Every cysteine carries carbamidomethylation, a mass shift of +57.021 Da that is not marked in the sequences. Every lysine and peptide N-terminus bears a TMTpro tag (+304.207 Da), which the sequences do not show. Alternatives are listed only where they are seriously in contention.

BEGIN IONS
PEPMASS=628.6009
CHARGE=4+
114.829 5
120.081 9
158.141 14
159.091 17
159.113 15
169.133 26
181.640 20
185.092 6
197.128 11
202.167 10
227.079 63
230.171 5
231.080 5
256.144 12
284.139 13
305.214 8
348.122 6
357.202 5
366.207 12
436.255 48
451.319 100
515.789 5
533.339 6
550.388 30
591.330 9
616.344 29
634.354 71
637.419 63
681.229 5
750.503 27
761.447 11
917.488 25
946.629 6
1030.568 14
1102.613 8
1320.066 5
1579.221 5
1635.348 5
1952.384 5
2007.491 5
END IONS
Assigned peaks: 159.091 -> immonium W, 169.133 -> int(PV-CO), 185.092 -> int(SP), 197.128 -> int(PV), 256.144 -> int(PW-CO), 284.139 -> int(PW), 305.214 -> tag ion, 348.122 -> int(AEM[Oxidation]), 436.255 -> b1, 451.319 -> y1, 550.388 -> y2, 616.344 -> b3-H2O, 634.354 -> b3, 637.419 -> y3, 750.503 -> y4, 917.488 -> b5, 946.629 -> y6, 1030.568 -> b6
Candidate: MPTPWLAEM[Oxidation]TSPVISVK (99%)
Monoisotopic mass: 2510.3774 Da | Mass error: -1.1 ppm | Cleavages seen: 9 of 16 | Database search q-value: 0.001 | Order not fixed by the main ion series: P2-T3, P4-W5, A7-S11, P12-V13

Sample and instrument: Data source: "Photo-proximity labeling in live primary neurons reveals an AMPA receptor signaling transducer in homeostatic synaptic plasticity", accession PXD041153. The sample under study is from Rattus norvegicus. Antibody-directed photo-proximity biotinylation in live neurons, streptavidin enrichment, digestion, TMT labelling and fractionation; nanoLC C18 120 min gradient on Orbitrap Exploris 480 with FAIMS (-50/-57/-64 V), positive DDA, HCD. Conditions of this sample: material: primary neurons. The proteins had been digested by trypsin. What were the spectra measured on? Orbitrap Exploris 480. The software merged each recognised isotope cluster into one peak at charge 1.